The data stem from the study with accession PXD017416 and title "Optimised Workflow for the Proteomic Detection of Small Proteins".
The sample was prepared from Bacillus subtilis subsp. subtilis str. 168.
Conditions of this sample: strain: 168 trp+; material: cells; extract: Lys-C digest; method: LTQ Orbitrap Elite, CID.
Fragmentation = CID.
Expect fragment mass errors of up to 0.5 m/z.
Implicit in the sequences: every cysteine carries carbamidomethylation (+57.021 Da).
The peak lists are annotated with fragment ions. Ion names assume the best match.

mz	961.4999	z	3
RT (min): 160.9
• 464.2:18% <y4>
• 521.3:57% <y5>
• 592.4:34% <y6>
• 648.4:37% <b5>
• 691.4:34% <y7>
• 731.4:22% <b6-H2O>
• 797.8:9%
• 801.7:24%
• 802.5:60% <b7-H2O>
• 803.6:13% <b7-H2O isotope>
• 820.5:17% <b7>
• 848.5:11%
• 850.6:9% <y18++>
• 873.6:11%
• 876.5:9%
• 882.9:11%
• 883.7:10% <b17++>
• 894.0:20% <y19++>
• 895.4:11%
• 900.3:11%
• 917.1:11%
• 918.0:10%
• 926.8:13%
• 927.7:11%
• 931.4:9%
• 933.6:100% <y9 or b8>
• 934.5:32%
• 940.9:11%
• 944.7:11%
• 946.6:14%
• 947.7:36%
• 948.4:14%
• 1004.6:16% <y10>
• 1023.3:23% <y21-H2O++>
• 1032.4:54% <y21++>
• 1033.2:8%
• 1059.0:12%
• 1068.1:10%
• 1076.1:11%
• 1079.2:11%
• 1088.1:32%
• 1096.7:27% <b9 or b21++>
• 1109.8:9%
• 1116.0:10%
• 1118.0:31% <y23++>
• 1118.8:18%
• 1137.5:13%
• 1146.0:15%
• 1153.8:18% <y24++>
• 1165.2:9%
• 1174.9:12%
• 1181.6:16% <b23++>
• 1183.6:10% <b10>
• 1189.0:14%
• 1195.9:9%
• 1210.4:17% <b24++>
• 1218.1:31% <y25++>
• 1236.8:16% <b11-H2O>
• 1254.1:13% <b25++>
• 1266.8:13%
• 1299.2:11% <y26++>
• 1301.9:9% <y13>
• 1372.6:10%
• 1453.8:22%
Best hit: [+43.0058]-ELYQATAIYSANAAAIAIAEIVAGSETK
Assignment confidence: strong
Molecular formula: C127H204N32O44; Calculated monoisotopic mass: 2881.4709 Da; Share of listed intensity explained: 59%; Backbone bonds with an ion: 15 of 27; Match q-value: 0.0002; Organism: Bacillus subtilis; Neutral mass: 2881.478 Da